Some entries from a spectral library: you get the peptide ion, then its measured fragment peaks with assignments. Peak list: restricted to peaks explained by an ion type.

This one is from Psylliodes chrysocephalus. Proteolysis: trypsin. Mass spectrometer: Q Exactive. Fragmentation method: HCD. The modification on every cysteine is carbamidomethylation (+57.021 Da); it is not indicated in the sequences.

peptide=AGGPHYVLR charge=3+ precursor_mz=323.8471
#1 687.391:26 y5
#2 550.335:46 y4
#3 449.748:100 y8 2+
#4 421.234:20 y7 2+
#5 392.726:35 y6 2+
#6 387.270:18 y3
#7 344.201:42 y5 2+
#8 288.202:8 y2
#9 235.118:10 internal-PH
#10 213.159:4 internal-VL
#11 207.123:4 internal-PH-CO
#12 185.165:13 internal-VL-CO
#13 175.119:24 y1
#14 136.076:8 immonium Y
#15 129.066:13 b2
#16 110.071:11 immonium H
#17 101.071:9 a2
#18 86.097:24 immonium L/I
#19 72.081:90 immonium V
#20 70.066:30 immonium P
Est. probability: 0.99

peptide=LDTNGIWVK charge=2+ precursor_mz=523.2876
#1 932.484:19 y8
#2 915.462:4 y8-NH3
#3 914.473:8 y8-H2O
#4 817.457:32 y7
#5 716.410:13 y6
#6 602.366:14 y5
#7 514.282:3 precursor-H2O 2+
#8 471.237:4 internal-NGIW
#9 457.738:5 y8-H2O 2+
#10 432.260:22 y3
#11 386.207:3 internal-TNGI
#12 330.166:3 b3
#13 285.156:5 internal-NGI
#14 273.120:4 internal-TNG
#15 246.181:11 y2
#16 229.118:63 b2
#17 217.083:4 internal-DT
#18 216.099:5 internal-TN
#19 201.123:39 a2
#20 159.092:6 immonium W
#21 147.113:25 y1
#22 130.086:10 y1-NH3
#23 129.102:9 y1-H2O
#24 86.097:100 immonium L/I
#25 84.082:5 immonium K-NH3
#26 74.061:6 immonium T
Est. probability: 0.99

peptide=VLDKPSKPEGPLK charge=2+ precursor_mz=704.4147
#1 1195.648:15 y11
#2 952.548:100 y9
#3 934.548:3 y9-H2O
#4 768.467:5 b7
#5 695.403:14 precursor-H2O 2+
#6 654.879:15 y12 2+
#7 640.362:35 b6
#8 598.333:17 y11 2+
#9 540.823:33 y10 2+
#10 476.777:6 y9 2+
#11 456.280:7 b4
#12 414.266:15 y4
#13 328.185:15 b3
#14 244.129:52 internal-DK
#15 213.160:21 b2
#16 185.165:27 a2
#17 147.113:7 y1
#18 130.086:5 y1-NH3
#19 129.102:51 y1-H2O
Est. probability: 0.99

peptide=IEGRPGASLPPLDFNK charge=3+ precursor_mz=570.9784
#1 881.483:52 b9
#2 853.489:47 a9
#3 830.441:69 y7
#4 799.424:16 y15 2+
#5 768.398:48 b8
#6 750.394:30 b8-H2O
#7 740.401:7 a8
#8 733.388:58 y6
#9 523.252:11 y4
#10 423.224:17 internal-PPLD
#11 415.724:100 y7 2+
#12 408.226:12 y3
#13 384.704:14 b8 2+
#14 367.197:18 y6 2+
#15 326.171:9 internal-PLD
#16 261.156:9 y2
#17 243.133:11 b2
#18 226.119:8 internal-PGA
#19 215.139:23 a2
#20 211.144:12 internal-LP
#21 183.149:26 internal-LP-CO
#22 147.113:12 y1
#23 129.102:17 y1-H2O
#24 120.081:7 immonium F
Est. probability: 0.99